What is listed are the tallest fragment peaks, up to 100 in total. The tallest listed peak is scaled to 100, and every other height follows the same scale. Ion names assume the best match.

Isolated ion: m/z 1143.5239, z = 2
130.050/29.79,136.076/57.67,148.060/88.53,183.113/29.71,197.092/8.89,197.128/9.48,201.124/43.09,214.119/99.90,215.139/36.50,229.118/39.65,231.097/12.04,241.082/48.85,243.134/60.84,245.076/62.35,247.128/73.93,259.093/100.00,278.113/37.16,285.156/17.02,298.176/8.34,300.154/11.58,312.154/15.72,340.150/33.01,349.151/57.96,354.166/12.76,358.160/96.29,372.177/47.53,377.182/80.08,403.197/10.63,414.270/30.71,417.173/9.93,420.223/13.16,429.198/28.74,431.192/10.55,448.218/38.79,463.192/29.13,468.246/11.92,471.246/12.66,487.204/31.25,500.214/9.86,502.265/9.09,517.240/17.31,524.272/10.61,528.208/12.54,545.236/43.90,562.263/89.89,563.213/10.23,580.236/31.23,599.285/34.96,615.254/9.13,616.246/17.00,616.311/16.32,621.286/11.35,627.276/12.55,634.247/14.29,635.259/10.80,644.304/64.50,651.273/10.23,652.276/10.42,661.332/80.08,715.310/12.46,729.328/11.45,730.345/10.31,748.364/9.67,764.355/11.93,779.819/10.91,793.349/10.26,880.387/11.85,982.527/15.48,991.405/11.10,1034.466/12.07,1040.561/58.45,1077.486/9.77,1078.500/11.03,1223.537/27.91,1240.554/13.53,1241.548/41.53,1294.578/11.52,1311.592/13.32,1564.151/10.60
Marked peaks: 148.06 y1, 247.13 y2, 214.12 b2, 377.18 b3, 448.22 b4, 562.26 b5, 661.33 b6, 748.36 b7, 1077.49 b10, 1240.55 b11, 1311.59 b12, 130.05 y1-H2O, 229.12 y2-H2O, 358.16 y3-H2O, 487.20 y4-H2O, 729.33 y6-H2O, 197.09 b2-NH3, 431.19 b4-NH3, 545.24 b5-NH3, 644.30 b6-NH3, 730.35 b7-H2O, 1223.54 b11-NH3, 1294.58 b12-NH3, 420.22 a4, 215.14 internal EI-CO, 231.10 internal EE-CO, 241.08 internal EE-H2O, 243.13 internal EI, 245.08 internal DE, 259.09 internal EE, 278.11 internal NY, 285.16 internal ANV, 300.15 internal ALD, 349.15 internal NYA, 354.17 internal EIE-H2O, 372.18 internal EIE, 417.17 internal STNN, 429.20 internal ALDE, 463.19 internal NYAN, 471.25 internal LDEI, 136.08 immonium Y
Top candidate: VNYANVSTNNYALDEIEEVE
P(correct): 98%
Not ruled out: none close
Molecular formula: C98H148N24O39
Monoisotopic mass: 2285.0336 Da
Precursor mass error: -0.1 ppm
Share of listed intensity explained: 71%
Backbone bonds with an ion: 11 of 19
From protein: Uncharacterized protein (KK1_035728, A0A151RJW2)
Neutral mass: 2285.033 Da
Order taken from the database: V1-N2, T8-N10, L13-E18

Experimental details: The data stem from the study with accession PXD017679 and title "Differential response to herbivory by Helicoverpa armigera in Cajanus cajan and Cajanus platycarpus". Source organism: Cajanus cajan. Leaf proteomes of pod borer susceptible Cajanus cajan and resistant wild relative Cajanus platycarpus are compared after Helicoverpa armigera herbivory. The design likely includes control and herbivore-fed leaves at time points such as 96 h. Recorded for this sample: material: leaf. The proteins were cleaved with trypsin. Tandem mass spectra were obtained on Q Exactive HF.